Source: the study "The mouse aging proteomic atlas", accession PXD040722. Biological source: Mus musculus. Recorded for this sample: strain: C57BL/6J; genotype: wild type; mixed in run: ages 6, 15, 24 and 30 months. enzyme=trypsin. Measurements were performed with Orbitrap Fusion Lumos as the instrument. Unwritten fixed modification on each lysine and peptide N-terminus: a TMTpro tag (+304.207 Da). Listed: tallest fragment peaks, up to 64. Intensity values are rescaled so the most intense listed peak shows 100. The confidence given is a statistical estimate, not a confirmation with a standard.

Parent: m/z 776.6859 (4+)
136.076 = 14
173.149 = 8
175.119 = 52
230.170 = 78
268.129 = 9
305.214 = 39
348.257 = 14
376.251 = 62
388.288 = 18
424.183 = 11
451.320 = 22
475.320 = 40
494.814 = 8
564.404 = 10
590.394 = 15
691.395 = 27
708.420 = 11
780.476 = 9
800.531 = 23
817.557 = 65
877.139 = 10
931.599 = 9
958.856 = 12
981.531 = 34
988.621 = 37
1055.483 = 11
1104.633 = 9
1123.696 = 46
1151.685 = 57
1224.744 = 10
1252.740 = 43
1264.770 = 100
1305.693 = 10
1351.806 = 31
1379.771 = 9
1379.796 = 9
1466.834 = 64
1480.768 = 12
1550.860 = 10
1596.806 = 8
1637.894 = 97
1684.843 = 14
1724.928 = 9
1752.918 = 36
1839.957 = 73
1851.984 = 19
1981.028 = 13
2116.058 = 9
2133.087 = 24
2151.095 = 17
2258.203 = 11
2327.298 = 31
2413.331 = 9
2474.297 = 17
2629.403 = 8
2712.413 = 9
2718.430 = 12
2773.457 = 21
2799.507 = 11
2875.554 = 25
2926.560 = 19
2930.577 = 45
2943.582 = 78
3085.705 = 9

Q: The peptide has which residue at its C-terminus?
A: Residue: arginine (R).

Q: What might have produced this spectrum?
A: AVSEKEVDSGNDIYGNPIKR - 99%

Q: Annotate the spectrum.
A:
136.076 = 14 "imm Y"
173.149 = 8 "none"
175.119 = 52 "y(1)"
230.170 = 78 "none"
268.129 = 9 "none"
305.214 = 39 "cleaved tag"
348.257 = 14 "a(1)"
376.251 = 62 "b(1)"
388.288 = 18 "none"
424.183 = 11 "none"
451.320 = 22 "none"
475.320 = 40 "b(2)"
494.814 = 8 "y(6)^2"
564.404 = 10 "none"
590.394 = 15 "y(2)-NH3"
691.395 = 27 "b(4)"
708.420 = 11 "none"
780.476 = 9 "none"
800.531 = 23 "y(4)-NH3"
817.557 = 65 "y(4)"
877.139 = 10 "y(18)^3"
931.599 = 9 "y(5)"
958.856 = 12 "none"
981.531 = 34 "none"
988.621 = 37 "y(6)"
1055.483 = 11 "none"
1104.633 = 9 "none"
1123.696 = 46 "b(5)"
1151.685 = 57 "y(7)"
1224.744 = 10 "a(6)"
1252.740 = 43 "b(6)"
1264.770 = 100 "y(8)"
1305.693 = 10 "none"
1351.806 = 31 "b(7)"
1379.771 = 9 "none"
1379.796 = 9 "y(9)"
1466.834 = 64 "b(8)"
1480.768 = 12 "none"
1550.860 = 10 "y(11)"
1596.806 = 8 "none"
1637.894 = 97 "y(12)"
1684.843 = 14 "none"
1724.928 = 9 "b(11)"
1752.918 = 36 "y(13)"
1839.957 = 73 "b(12)"
1851.984 = 19 "y(14)"
1981.028 = 13 "y(15)"
2116.058 = 9 "none"
2133.087 = 24 "none"
2151.095 = 17 "none"
2258.203 = 11 "none"
2327.298 = 31 "none"
2413.331 = 9 "y(16)"
2474.297 = 17 "none"
2629.403 = 8 "y(18)"
2712.413 = 9 "none"
2718.430 = 12 "none"
2773.457 = 21 "none"
2799.507 = 11 "none"
2875.554 = 25 "none"
2926.560 = 19 "none"
2930.577 = 45 "none"
2943.582 = 78 "none"
3085.705 = 9 "none"

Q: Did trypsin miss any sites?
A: Number missed: 2, directly after K5 and K19.

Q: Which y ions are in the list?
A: y1, y4, y5, y6, y7, y8, y9, y11, y12, y13, y14, y15, y16 and y18.

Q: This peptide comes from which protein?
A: Metalloproteinase inhibitor 2 (Timp2, P25785), residues 49 to 68.